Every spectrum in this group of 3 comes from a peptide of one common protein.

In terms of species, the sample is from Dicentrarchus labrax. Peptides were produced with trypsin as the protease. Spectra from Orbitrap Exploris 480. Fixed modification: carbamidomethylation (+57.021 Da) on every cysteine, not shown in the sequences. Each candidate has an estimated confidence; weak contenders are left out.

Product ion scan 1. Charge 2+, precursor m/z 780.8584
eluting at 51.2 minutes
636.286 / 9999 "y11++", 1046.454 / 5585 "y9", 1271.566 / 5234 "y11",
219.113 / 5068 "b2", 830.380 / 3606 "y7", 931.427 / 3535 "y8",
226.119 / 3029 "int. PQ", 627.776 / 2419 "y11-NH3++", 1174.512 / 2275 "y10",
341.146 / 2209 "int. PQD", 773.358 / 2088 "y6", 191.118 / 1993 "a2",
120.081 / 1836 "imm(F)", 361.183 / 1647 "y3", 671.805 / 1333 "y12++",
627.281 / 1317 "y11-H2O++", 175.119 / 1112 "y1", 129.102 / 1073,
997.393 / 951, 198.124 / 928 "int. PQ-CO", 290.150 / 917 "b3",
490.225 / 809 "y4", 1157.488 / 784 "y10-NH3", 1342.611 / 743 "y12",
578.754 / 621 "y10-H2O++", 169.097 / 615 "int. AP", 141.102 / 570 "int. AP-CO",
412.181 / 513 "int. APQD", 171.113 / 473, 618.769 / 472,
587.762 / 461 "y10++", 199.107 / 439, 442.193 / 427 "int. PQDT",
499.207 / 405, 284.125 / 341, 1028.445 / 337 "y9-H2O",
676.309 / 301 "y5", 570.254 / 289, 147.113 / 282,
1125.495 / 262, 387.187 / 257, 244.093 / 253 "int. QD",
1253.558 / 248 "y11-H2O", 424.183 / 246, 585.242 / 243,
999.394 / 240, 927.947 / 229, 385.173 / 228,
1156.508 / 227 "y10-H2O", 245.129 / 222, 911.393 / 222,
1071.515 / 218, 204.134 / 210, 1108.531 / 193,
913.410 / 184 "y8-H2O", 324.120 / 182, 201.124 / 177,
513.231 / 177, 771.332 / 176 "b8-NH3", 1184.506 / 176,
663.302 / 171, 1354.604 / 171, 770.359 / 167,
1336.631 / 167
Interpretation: FAAPQDTGPWEGER
Chance of being right: 0.99
Other possibilities: none

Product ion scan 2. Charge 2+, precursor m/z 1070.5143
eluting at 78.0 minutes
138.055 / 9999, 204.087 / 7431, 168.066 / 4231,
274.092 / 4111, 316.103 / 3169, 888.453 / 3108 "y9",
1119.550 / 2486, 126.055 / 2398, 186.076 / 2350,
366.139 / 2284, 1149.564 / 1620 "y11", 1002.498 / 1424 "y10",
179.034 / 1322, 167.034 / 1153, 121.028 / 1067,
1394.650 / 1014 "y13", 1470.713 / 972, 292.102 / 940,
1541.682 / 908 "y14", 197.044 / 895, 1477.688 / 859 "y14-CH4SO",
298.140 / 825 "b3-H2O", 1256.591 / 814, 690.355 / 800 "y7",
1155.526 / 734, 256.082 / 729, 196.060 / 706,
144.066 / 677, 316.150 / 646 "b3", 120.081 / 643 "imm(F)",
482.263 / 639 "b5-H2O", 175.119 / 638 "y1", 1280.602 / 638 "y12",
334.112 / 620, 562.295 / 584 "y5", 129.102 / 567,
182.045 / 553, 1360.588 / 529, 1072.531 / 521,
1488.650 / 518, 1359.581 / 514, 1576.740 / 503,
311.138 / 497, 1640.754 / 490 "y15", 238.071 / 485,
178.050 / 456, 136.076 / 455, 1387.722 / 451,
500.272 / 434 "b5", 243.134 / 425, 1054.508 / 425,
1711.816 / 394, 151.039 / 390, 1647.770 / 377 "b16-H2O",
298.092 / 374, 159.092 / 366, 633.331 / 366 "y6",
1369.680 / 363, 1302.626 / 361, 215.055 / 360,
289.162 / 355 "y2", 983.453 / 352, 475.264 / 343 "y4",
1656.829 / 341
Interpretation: ESVLAVM(+15.99)NMFNPTGASSVNR
Chance of being right: 0.99
Other possibilities: none

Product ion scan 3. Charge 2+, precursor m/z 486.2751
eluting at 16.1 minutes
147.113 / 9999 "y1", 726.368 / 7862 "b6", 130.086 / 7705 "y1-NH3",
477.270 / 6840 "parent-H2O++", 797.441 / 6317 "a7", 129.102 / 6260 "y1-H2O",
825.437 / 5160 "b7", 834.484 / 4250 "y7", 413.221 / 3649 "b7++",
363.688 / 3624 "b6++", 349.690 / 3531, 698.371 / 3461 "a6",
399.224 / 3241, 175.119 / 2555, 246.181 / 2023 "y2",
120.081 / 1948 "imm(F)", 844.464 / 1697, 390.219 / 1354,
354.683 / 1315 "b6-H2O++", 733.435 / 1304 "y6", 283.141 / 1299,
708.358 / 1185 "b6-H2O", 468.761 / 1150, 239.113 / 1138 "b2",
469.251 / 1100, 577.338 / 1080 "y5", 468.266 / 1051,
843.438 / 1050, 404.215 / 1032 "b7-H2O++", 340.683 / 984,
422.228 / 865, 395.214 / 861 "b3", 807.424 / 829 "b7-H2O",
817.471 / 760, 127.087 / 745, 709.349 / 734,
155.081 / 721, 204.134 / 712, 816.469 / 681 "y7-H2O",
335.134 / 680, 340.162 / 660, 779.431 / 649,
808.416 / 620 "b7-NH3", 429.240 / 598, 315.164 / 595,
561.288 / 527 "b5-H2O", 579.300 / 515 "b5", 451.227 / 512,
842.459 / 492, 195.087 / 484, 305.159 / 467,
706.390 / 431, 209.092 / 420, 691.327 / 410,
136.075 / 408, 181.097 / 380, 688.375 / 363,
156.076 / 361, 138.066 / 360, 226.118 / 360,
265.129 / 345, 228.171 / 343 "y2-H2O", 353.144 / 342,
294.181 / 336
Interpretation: HTRPSFVK
Chance of being right: 0.99
Other possibilities: none

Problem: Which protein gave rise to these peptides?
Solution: Carboxylic ester hydrolase (ces3, A0A8P4KE00).

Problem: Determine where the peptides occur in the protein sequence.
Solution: FAAPQDTGPWEGER (102-115), ESVLAVMNMFNPTGASSVNR (395-414), HTRPSFVK (475-482).

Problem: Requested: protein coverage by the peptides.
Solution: 7%, that is 42 of 641 residues.